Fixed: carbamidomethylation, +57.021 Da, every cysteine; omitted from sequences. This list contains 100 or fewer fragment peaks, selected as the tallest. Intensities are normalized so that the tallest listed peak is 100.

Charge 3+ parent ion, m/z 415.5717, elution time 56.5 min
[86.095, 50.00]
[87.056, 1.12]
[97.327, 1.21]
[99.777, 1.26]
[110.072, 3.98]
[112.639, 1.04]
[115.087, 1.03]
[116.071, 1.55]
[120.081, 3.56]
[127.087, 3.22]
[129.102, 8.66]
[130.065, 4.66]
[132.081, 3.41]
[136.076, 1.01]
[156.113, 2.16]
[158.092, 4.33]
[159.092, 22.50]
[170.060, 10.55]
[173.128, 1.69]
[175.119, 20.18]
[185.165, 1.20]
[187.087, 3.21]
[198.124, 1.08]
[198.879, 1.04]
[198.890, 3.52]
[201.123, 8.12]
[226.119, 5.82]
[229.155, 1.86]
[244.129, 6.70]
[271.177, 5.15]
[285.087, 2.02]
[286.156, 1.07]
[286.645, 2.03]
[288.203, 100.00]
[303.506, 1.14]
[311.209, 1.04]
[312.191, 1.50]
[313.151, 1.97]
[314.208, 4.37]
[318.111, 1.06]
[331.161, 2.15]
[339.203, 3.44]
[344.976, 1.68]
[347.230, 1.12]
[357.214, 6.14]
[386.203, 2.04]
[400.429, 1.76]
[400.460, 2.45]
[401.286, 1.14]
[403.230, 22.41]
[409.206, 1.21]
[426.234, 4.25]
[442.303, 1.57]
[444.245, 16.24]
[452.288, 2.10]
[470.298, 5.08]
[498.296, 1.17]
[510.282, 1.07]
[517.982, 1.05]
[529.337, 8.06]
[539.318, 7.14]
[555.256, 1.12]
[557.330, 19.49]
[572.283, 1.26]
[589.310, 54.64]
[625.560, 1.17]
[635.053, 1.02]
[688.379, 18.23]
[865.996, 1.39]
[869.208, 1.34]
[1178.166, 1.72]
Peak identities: y1 +R 175.119 | y2 +L 288.203 | y3 +D 403.230 | y4 +W 589.310 | y5 +V 688.379 | b2 +DK 244.129 | b3 +S 331.161 | b4 +L 444.245 | b5 +I 557.330 | y1-17 158.092 | y2-17 271.177 | y3-17 386.203 | y4-17 572.283 | y4-18(2+) 286.156 | y4-17(2+) 286.645 | b2-18 226.119 | b3-18 313.151 | b4-18 426.234 | b5-18 539.318 | a5 529.337 | int. SL-28 173.128 | int. SL 201.123 | int. SLI 314.208 | int. KSLI 442.303 | imm L/I 86.095 | imm W 159.092
Best hit: DKSLIVWDLR
Chance of being right: 99%
Close rivals: -
Monoisotopic mass: 1243.6925 Da
Precursor mass error: +0.6 ppm
Matched intensity: 79%
Measured neutral mass: 1243.693 Da
Stretches of unproven order: D1-K2

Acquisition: Species of origin: Schistosoma mansoni. Experimental condition: material: esophageal fragment; time: adult, 45 days after mouse infection. Protein digestion was performed with trypsin.